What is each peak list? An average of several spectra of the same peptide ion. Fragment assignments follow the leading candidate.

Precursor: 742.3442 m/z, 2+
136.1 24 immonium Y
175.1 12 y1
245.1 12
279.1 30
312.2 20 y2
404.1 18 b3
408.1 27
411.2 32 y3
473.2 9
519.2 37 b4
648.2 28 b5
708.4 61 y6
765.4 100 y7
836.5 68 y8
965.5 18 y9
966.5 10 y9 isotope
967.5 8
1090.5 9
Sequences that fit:
#1 Q[Gln->pyro-Glu]EYDEAGPSIVHR (0.99)
Mods: cyclisation to pyroglutamate on Q1; Monoisotopic mass: 1482.6739 Da; Intensity explained: 82%; Bonds covered: 8 of 12; Residues whose order the peaks leave open: Q1-Y3, P8-I10

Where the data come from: Species of origin: Rattus norvegicus. The fragmentation method was CID. Expect fragment mass errors of up to 0.5 m/z.